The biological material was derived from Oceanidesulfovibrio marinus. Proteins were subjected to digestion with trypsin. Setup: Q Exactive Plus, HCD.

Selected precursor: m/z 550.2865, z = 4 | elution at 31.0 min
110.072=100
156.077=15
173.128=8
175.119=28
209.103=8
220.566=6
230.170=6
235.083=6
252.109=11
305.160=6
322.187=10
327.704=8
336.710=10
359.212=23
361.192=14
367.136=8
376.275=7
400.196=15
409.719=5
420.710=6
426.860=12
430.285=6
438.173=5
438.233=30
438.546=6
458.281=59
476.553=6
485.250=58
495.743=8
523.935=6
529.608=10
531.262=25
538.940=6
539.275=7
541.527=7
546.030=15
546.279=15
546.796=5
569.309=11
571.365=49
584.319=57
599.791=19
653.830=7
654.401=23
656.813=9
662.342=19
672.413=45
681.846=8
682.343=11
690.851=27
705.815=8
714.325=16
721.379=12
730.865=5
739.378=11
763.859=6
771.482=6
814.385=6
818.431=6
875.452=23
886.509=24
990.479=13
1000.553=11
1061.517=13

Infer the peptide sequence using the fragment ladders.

A neutral mass of 2197.117 Da follows from the precursor at m/z 550.2865 with charge 4+.

y-ion ladder, read starting at the C-terminus, from H2O plus a proton (19.018):
y1 175.119: +156.101 = R
y2 322.187: +147.068 = F
y3 485.250: +163.063 = Y
y4 584.319: +99.069 = V
y5 721.379: +137.060 = H
y6 818.431: +97.052 = P
y7 875.452: +57.021 = G
y8 990.479: +115.027 = D
y9 1061.517: +71.038 = A
Between the last y ion and the whole peptide (MH+): 1136.61 = residues not identified by this step

The b series is read from the N-terminus and starts from a proton (1.007):
b1 359.212: +358.205 = E with the terminal +229.16
b2 458.281: +99.069 = V
b3 571.365: +113.084 = L/I
b4 672.413: +101.048 = T
b5 771.482: +99.069 = V
b6 886.509: +115.027 = D
b7 1000.553: +114.044 = N

Joining the ladders at b 1000.553 and y 1061.517: 137.06 = H

The spectrum matches (tmt)-EVLTVDNHADGPHVYFR, whose calculated mass is 2197.112 Da. Note that the steps do not separate L from I.

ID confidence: 99%
Assignments:
  110.072 Imm-H
  458.281 b(2)+
  485.250 y(3)+
  584.319 y(4)+
  571.365 b(3)+
  672.413 b(4)+
  438.233 y(7)++
  175.119 y(1)+
  690.851 b(11)++
  531.262 y(9)++
  886.509 b(6)+
  654.401 b(4)-H2O+
  359.212 b(1)+
  875.452 y(7)+
  662.342 b(10)++
  599.791 y(10)++
  714.325 y(12)++
  546.030 precursor-NH3++++
  546.279 precursor-NH3++++ isotope
  400.196 y(10)+++
  361.192 y(5)++
  1061.517 y(9)+
  990.479 y(8)+
  721.379 y(5)+
  569.309 b(8)++
  1000.553 b(7)+
  252.109 int. NH
  739.378 b(12)++
  682.343 b(11)-NH3++
  322.187 y(2)+
  656.813 y(11)++
  209.103 int. HA
  367.136 int. DNH
  495.743 y(8)++
  681.846 b(11)-H2O++
  705.815 y(12)-NH3++
  653.830 b(10)-NH3++
  539.275 b(13)+++ isotope
  771.482 b(5)+
  305.160 y(2)-NH3+
  430.285 a(2)+
  814.385 y(14)++
  763.859 y(13)++
  818.431 y(6)+
  538.940 b(13)+++
  476.553 y(12)+++
  230.170 whole tag
  730.865 b(12)-NH3++
  438.173 int. DNHA
  409.719 y(6)++